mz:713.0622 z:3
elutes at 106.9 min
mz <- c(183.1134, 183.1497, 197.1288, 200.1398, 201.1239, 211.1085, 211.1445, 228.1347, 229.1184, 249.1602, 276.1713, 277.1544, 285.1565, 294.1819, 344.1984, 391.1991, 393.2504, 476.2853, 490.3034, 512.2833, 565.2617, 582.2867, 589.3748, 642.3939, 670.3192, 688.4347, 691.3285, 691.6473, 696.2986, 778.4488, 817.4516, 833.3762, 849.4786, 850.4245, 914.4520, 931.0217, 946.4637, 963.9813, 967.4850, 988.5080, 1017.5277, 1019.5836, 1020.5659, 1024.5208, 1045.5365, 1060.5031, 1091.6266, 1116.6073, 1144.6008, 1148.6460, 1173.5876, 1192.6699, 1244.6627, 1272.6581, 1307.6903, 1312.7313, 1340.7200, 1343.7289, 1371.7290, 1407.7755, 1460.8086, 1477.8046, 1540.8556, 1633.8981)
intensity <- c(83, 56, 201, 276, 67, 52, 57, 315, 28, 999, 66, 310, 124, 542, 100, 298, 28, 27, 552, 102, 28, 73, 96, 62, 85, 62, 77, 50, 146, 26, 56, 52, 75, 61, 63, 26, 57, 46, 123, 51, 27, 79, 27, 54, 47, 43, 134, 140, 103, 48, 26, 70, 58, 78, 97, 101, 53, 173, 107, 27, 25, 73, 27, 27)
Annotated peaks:
294.1819	y2+ +FK
393.2504	y3+ +V
197.1288	y3++
490.3034	y4+ +P
589.3748	y5+ +V
688.4347	y6+ +V
1307.6903	y12+
1477.8046	y14+ +AV
1633.8981	y16+ +GV
817.4516	y16++
931.0217	y18++ +NI
277.1544	b2+ +YI
391.1991	b3+ +N
967.4850	b9+
276.1713	y2-H2O+
249.1602	a2+
200.1398	internal IN-CO
228.1347	internal IN
285.1565	internal NIG
344.1984	internal PVF
Top hit: YINIGVAVDTPNGLVVPVFK with a sodium ion in place of a proton (+21.982 Da) (unlocalised) (prob. 0.90)

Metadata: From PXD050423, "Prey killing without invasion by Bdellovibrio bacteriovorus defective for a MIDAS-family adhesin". Recorded for this sample: organism: Escherichia coli prey with Bdellovibrio bacteriovorus predator; strain: B. bacteriovorus HD100 Δbd0875 on E. coli S17-1; material: empty bdelloplasts enriched by Percoll gradient; genotype: predator deletion of bd0875 (MIDAS adhesin). The sample was digested using trypsin. Mass spectrometer Q Exactive, fragmentation HCD.